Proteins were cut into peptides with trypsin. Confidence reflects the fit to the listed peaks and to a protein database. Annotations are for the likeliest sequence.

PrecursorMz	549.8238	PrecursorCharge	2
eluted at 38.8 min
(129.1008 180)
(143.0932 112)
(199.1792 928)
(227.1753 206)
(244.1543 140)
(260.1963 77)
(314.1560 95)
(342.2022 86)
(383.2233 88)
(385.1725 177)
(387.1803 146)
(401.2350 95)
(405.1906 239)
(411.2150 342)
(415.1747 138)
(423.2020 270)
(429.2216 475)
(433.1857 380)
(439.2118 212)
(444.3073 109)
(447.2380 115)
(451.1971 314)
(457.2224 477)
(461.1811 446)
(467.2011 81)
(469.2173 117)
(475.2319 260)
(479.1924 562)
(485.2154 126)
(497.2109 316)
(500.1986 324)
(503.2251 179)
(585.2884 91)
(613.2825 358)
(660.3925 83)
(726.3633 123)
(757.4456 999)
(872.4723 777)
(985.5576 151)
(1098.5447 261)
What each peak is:
mz,ion
757.4456,y7
199.1792,a2
872.4723,y8
227.1753,b2
129.1008,y1-H2O
385.1725,internal-PTDA
985.5576,y9
726.3633,b7
342.2022,b3
660.3925,y6
260.1963,y2
First choice: IIDPTDAIIK, probability 99%
Mods: none
Precursor mass error: -0.2 ppm
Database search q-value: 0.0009
Order taken from the database: T5-A7, I9-K10